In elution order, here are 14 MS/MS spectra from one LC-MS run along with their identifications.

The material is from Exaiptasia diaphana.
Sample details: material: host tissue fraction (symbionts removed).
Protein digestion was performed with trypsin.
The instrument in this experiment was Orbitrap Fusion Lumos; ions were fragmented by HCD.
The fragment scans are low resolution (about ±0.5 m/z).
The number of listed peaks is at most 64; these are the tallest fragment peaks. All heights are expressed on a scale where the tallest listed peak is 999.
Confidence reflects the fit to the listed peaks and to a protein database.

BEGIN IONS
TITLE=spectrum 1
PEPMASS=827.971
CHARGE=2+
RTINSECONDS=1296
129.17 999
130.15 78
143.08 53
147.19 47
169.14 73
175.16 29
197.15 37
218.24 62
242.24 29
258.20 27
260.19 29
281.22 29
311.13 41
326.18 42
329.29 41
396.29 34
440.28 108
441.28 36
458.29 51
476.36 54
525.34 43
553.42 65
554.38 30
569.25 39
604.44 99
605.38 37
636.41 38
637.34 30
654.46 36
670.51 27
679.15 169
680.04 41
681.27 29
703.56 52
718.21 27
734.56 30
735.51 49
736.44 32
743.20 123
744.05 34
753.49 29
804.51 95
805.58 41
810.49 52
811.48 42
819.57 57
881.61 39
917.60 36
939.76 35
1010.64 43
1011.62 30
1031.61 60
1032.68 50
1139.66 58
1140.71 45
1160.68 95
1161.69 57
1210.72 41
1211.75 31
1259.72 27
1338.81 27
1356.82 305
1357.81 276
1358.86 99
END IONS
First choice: GLKPVENITVKEEAK
How sure: almost certain
Modifications: none
Formula: C73H127N19O24
Share of listed intensity explained: 61%
Measured neutral mass: 1653.927 Da
Annotation:
129.17  y1-H2O
147.19  y1
218.24  y2
281.22  b3-H2O
329.29  y3-H2O
396.29  b4
458.29  y4-H2O
476.36  y4
604.44  y5
605.38  y5 isotope
679.15  y12++
703.56  y6
743.20  y13++
804.51  y7
805.58  y7 isotope
917.60  y8
1031.61  y9
1032.68  y9 isotope
1160.68  y10
1259.72  y11
1338.81  y12-H2O
1356.82  y12
1357.81  y12 isotope

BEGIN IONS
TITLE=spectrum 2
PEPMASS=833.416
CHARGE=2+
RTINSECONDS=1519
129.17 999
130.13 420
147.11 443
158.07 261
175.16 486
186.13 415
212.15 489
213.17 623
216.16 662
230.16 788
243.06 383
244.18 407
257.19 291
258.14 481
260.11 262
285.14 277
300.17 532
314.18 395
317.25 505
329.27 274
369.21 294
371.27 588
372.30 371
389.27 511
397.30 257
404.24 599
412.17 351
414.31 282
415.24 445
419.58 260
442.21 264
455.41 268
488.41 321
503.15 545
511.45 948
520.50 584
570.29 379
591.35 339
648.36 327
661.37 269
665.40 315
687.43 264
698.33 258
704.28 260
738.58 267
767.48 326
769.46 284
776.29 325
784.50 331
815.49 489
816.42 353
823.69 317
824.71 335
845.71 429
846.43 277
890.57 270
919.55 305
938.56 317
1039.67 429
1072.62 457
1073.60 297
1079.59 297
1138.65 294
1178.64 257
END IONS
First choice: VC(+57.02)DGTDKGFVVVNQK
How sure: almost certain
Modifications: carbamidomethylation on C2
Formula: C71H116N20O24S
Share of listed intensity explained: 23%
Measured neutral mass: 1664.817 Da
Annotation:
129.17  y1-H2O
147.11  y1
257.19  y2-H2O
260.11  b2
371.27  y3-H2O
389.27  y3
414.31  b4-H2O
488.41  y4
648.36  b6
704.28  y13++
776.29  b7
824.71  prec-H2O++
890.57  y8
1079.59  b10
1178.64  b11

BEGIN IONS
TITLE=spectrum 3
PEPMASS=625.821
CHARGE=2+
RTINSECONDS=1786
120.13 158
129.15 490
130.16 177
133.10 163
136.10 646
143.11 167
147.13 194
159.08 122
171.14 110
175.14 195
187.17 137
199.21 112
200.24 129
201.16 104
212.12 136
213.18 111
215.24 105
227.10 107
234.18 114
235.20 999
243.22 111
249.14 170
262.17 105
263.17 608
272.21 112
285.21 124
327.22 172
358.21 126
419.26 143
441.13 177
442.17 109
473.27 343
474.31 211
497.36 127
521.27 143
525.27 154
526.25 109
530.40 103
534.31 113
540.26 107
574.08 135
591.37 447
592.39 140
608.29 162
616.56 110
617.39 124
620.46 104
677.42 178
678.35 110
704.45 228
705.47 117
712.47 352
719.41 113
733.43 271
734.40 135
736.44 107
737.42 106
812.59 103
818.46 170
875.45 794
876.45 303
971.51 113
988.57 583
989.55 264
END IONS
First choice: VYIGNLGDNASK
How sure: almost certain
Modifications: none
Formula: C54H87N15O19
Share of listed intensity explained: 51%
Measured neutral mass: 1249.627 Da
Annotation:
129.15  y1-H2O
136.10  imm(Y)
147.13  y1
234.18  y2
235.20  a2
263.17  b2
358.21  b3-H2O
419.26  y4
530.40  b5-NH3
534.31  y5
591.37  y6
592.39  y6 isotope
704.45  y7
705.47  y7 isotope
818.46  y8
875.45  y9
876.45  y9 isotope
971.51  y10-NH3
988.57  y10
989.55  y10 isotope

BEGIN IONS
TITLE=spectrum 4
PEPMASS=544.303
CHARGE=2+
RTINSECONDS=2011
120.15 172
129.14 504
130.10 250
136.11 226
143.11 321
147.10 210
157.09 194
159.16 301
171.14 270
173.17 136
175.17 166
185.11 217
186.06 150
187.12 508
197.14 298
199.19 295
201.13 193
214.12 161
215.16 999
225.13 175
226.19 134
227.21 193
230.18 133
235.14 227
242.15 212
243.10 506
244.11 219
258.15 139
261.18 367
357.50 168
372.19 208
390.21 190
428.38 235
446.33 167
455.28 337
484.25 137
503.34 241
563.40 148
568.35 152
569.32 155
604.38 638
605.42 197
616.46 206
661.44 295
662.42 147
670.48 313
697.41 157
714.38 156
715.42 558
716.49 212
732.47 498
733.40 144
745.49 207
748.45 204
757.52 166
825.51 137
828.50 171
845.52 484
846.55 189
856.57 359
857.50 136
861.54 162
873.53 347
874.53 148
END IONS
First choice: ELIQTLENK
How sure: almost certain
Modifications: none
Formula: C47H82N12O17
Share of listed intensity explained: 38%
Measured neutral mass: 1086.591 Da
Annotation:
129.14  y1-H2O
147.10  y1
215.16  a2
225.13  b2-H2O
243.10  b2
261.18  y2
372.19  y3-H2O
390.21  y3
484.25  b4
503.34  y4
568.35  b5-NH3
604.38  y5
605.42  y5 isotope
714.38  y6-H2O
732.47  y6
733.40  y6 isotope
828.50  y7-NH3
845.52  y7
846.55  y7 isotope

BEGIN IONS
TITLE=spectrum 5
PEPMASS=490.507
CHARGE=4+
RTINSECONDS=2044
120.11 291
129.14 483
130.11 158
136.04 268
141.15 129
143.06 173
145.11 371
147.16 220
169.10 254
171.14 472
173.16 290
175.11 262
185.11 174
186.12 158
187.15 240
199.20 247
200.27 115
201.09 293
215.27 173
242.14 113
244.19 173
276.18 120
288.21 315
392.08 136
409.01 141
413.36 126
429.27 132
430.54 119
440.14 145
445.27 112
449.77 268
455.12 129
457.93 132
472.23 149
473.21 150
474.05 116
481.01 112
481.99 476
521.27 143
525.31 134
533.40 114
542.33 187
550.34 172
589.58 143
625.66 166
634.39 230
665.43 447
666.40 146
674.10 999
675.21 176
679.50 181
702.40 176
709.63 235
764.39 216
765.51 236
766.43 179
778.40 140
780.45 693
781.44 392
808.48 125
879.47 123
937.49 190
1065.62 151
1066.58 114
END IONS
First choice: TAAANLAPAIKEEHGFYR
How sure: almost certain
Modifications: none
Formula: C88H135N25O26
Share of listed intensity explained: 31%
Measured neutral mass: 1957.999 Da
Annotation:
120.11  imm(F)
136.04  imm(Y)
145.11  a2
173.16  b2
175.11  y1
244.19  b3
429.27  b5
525.31  b6-NH3 or y4-NH3
533.40  y8++
542.33  y4 or b6
625.66  y10++
674.10  y11++
679.50  y5
709.63  y12++ or b14++
808.48  y6
937.49  y7
1065.62  y8
1066.58  y8 isotope

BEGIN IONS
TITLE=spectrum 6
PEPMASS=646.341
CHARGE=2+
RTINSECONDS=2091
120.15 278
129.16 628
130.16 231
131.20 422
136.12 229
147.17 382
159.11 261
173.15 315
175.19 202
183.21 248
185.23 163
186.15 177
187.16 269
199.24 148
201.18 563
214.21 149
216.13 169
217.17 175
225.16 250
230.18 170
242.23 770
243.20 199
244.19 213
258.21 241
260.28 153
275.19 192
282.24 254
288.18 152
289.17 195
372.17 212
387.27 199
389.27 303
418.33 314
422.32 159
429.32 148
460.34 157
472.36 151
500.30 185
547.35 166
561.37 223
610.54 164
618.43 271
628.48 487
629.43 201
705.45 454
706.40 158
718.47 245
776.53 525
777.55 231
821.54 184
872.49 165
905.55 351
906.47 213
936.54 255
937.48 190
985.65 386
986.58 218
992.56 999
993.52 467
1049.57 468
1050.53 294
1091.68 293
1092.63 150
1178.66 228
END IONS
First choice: LSVSEASAEASIK
How sure: almost certain
Modifications: none
Formula: C54H94N14O22
Share of listed intensity explained: 47%
Measured neutral mass: 1290.667 Da
Annotation:
129.16  y1-H2O
147.17  y1
173.15  a2
183.21  b2-H2O
201.18  b2
242.23  y2-H2O
260.28  y2
282.24  b3-H2O
387.27  b4
418.33  y4
547.35  y5
618.43  y6
705.45  y7
706.40  y7 isotope
776.53  y8
777.55  y8 isotope
905.55  y9
906.47  y9 isotope
992.56  y10
993.52  y10 isotope
1091.68  y11
1092.63  y11 isotope
1178.66  y12

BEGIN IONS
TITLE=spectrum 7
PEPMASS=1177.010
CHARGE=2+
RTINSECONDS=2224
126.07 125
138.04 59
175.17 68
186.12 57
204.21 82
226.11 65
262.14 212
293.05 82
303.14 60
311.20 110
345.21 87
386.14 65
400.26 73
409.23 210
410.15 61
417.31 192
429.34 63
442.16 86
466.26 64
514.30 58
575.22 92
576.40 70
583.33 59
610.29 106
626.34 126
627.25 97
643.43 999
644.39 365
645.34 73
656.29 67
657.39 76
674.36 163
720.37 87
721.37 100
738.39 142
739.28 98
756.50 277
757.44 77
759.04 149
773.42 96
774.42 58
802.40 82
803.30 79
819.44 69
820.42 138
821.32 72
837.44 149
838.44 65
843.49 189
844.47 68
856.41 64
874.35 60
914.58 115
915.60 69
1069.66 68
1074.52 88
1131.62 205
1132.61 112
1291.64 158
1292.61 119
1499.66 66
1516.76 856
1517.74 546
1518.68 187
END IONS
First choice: M(+15.99)NFGGSQVPQC(+57.02)GC(+57.02)ASLPENQR
How sure: almost certain
Modifications: oxidation on M1, carbamidomethylation on C11 and carbamidomethylation on C13
Formula: C94H149N31O34S3
Share of listed intensity explained: 73%
Measured neutral mass: 2352.005 Da
Annotation:
175.17  y1
262.14  b2
303.14  y2
400.26  y3-NH3
409.23  b3
410.15  b3 isotope
417.31  y3
466.26  b4
610.29  b6
626.34  y5-NH3
643.43  y5
644.39  y5 isotope
720.37  b7-H2O
721.37  b7-NH3
738.39  b7
756.50  y6
757.44  y6 isotope
759.04  y13++
819.44  b8-H2O
820.42  b8-NH3
821.32  b8-NH3 isotope
837.44  b8
838.44  b8 isotope
843.49  y7
844.47  y7 isotope
914.58  y8
915.60  y8 isotope
1074.52  y9
1131.62  y10
1132.61  y10 isotope
1291.64  y11
1292.61  y11 isotope
1499.66  y13-NH3
1516.76  y13
1517.74  y13 isotope

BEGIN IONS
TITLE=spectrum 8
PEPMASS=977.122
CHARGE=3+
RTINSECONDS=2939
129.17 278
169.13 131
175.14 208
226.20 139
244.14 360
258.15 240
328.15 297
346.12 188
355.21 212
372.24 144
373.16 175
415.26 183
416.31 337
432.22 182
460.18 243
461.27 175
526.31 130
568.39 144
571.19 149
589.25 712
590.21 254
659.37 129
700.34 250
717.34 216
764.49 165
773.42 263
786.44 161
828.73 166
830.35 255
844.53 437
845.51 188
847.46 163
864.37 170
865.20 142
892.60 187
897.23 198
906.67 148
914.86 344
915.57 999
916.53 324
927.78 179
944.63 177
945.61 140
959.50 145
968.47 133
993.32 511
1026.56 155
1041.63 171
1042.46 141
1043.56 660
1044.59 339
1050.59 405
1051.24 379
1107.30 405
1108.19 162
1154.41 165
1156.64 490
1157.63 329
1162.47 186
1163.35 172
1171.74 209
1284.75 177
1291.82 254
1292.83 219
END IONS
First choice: (-17.03)-QSM(+15.99)NEQIDGVTAENEKLQAANNELQR
How sure: almost certain
Modifications: cyclisation to pyroglutamate on the N-terminus and oxidation on M3
Formula: C118H193N37O48S
Share of listed intensity explained: 60%
Measured neutral mass: 2928.344 Da
Annotation:
175.14  y1
328.15  b3-H2O
346.12  b3
416.31  y3
432.22  a4
460.18  b4
571.19  b5-H2O
589.25  b5
590.21  b5 isotope
659.37  y5
717.34  b6
764.49  y13++
773.42  y6
830.35  b7
844.53  y7
845.51  y7 isotope
864.37  y15++
914.86  y16++
915.57  y8
916.53  y8 isotope
993.32  y18++
1026.56  y9-NH3
1041.63  y19-H2O++
1043.56  y9
1044.59  y9 isotope
1050.59  y19++
1107.30  y20++
1156.64  y10
1157.63  y10 isotope
1284.75  y11

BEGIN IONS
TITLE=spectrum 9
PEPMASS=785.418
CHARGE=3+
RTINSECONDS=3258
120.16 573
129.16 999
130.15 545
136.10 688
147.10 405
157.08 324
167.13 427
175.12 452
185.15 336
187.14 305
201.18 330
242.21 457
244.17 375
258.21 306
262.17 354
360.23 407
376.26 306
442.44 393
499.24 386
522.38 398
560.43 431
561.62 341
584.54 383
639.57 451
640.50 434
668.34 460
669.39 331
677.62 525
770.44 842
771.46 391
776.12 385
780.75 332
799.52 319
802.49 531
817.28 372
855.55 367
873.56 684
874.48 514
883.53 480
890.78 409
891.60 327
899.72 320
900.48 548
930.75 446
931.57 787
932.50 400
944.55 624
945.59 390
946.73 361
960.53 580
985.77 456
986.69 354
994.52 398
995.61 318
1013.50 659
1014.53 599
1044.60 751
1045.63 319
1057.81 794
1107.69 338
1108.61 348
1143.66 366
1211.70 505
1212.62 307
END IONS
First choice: ARETIAQLQAEVLENQSIANR
How sure: highly likely
Modifications: none
Formula: C98H168N32O35
Share of listed intensity explained: 25%
Measured neutral mass: 2353.232 Da
Annotation:
175.12  y1
360.23  y3
442.44  b8++
560.43  y5
770.44  b7
771.46  b7 isotope
802.49  y7
883.53  b8
931.57  y8
932.50  y8 isotope
1044.60  y9
1045.63  y9 isotope
1143.66  y10
1211.70  b11
1212.62  b11 isotope

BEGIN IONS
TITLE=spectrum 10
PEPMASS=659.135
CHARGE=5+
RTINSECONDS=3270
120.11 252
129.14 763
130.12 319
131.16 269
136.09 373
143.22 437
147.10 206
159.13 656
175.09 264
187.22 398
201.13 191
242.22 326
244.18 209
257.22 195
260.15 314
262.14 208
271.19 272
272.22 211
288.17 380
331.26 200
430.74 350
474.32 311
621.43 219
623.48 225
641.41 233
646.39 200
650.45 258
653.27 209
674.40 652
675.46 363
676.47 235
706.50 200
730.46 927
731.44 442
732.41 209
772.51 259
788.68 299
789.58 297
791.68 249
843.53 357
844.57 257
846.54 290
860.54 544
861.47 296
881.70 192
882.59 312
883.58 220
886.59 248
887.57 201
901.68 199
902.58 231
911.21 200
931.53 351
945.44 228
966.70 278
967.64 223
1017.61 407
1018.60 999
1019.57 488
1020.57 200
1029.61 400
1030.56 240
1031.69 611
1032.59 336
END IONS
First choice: LQEIHPENAEEISAKQDEIVSAWGNLKDK
How sure: highly likely
Modifications: none
Formula: C143H227N39O50
Share of listed intensity explained: 37%
Measured neutral mass: 3290.639 Da
Annotation:
129.14  y1-H2O
147.10  y1
159.13  imm(W)
242.22  b2
244.18  y2-H2O
262.14  y2
621.43  b5
674.40  y6
675.46  y6 isotope
860.54  y7
861.47  y7 isotope
901.68  y16++
931.53  y8
945.44  y17++
1017.61  y27+++
1018.60  y9
1019.57  y9 isotope
1031.69  b18++

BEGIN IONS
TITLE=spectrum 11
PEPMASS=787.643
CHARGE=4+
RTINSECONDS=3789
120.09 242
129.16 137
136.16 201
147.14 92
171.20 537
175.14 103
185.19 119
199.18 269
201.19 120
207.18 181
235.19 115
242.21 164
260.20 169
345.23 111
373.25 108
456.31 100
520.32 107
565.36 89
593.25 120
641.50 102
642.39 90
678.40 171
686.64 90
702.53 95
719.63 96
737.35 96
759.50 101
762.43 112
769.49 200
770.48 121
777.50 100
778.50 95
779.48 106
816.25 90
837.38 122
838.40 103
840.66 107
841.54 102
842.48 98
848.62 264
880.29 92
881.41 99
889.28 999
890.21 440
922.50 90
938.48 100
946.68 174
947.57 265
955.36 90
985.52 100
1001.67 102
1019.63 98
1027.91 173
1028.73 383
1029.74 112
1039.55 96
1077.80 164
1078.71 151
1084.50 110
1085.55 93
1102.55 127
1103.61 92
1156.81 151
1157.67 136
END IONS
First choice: VVSFSDSNGTVYDPSGVDKDKLAFVMELK
How sure: highly likely
Modifications: none
Formula: C140H219N33O47S
Share of listed intensity explained: 41%
Measured neutral mass: 3146.543 Da
Annotation:
120.09  imm(F)
129.16  y1-H2O
136.16  imm(Y)
147.14  y1
171.20  a2
199.18  b2
242.21  y2-H2O
260.20  y2
520.32  y4 or b5
593.25  y16+++
769.49  b15-H2O++
837.38  y7
840.66  y15++
889.28  y16++
946.68  y17++
1027.91  y18++
1077.80  y19++
1156.81  y21++

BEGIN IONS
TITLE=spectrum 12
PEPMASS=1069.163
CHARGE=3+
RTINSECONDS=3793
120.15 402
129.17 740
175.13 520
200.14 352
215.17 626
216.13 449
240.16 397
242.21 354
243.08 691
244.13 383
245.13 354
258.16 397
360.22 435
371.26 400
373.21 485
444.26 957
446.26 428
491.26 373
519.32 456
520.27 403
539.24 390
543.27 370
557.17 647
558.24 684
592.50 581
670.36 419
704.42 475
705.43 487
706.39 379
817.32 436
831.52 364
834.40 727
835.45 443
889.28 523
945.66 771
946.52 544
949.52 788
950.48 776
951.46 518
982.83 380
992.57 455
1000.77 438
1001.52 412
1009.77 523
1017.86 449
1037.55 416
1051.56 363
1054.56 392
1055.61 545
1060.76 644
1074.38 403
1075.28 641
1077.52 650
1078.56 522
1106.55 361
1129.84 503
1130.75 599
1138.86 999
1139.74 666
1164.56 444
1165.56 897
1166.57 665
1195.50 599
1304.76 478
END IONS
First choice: LEQSDDEIEEQNTEIQNLKDELTMGQR
How sure: almost certain
Modifications: none
Formula: C130H213N37O55S
Share of listed intensity explained: 31%
Measured neutral mass: 3204.467 Da
Annotation:
175.13  y1
215.17  a2
243.08  b2
360.22  y3
371.26  b3
491.26  y4
705.43  y6
817.32  b7
834.40  y7
835.45  y7 isotope
945.66  y16++
949.52  y8
1009.77  y17++
1077.52  y9
1078.56  y9 isotope
1138.86  y19++
1195.50  y20++
1304.76  y11

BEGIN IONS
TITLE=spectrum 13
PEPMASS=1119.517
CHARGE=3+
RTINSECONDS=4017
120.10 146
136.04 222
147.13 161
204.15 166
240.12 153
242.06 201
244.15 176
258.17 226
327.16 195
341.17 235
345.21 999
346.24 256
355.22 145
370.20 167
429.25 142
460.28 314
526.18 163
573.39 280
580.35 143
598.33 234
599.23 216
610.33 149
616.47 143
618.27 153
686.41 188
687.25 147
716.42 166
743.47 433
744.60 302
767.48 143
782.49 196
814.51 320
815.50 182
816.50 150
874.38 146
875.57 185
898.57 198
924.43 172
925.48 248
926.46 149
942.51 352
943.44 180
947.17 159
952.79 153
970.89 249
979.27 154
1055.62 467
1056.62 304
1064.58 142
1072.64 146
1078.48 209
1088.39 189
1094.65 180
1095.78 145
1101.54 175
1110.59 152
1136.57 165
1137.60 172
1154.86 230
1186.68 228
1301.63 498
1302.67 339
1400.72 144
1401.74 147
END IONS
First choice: VLQQEGNM(+15.99)GYDAQNDNYVDMIQAGIIDPTK
How sure: almost certain
Modifications: oxidation on M8
Formula: C142H222N38O52S2
Share of listed intensity explained: 51%
Measured neutral mass: 3355.529 Da
Annotation:
136.04  imm(Y)
147.13  y1
341.17  b3
345.21  y3
460.28  y4
573.39  y5
580.35  b5-H2O
598.33  b5
686.41  y6
743.47  y7
782.49  y14++
814.51  y8
815.50  y8 isotope
925.48  y9-NH3
926.46  y9-NH3 isotope
942.51  y9
943.44  y9 isotope
1055.62  y10
1056.62  y10 isotope
1136.57  b10
1186.68  y11
1301.63  y12
1302.67  y12 isotope
1400.72  y13
1401.74  y13 isotope

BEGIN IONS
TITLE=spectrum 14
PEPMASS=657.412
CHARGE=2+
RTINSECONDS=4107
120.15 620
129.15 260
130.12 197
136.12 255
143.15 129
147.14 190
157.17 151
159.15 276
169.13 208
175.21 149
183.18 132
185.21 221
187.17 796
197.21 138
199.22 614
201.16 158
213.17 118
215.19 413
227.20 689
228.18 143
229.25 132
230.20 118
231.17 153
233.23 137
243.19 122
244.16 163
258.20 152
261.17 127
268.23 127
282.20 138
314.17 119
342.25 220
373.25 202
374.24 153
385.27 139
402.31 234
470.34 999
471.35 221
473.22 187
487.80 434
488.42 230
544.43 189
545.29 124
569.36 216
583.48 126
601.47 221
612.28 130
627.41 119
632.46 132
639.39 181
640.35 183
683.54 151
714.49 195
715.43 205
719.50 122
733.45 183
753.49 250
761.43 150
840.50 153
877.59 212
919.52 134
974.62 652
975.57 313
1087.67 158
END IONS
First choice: LILPYLNLNIK
How sure: almost certain
Modifications: none
Formula: C64H108N14O15
Share of listed intensity explained: 39%
Measured neutral mass: 1312.809 Da
Annotation:
129.15  y1-H2O
136.12  imm(Y)
147.14  y1
199.22  a2
227.20  b2
243.19  y2-NH3
470.34  y4-NH3
471.35  y4-NH3 isotope
487.80  y8++
544.43  y9++
601.47  y5
714.49  y6
877.59  y7
974.62  y8
975.57  y8 isotope
1087.67  y9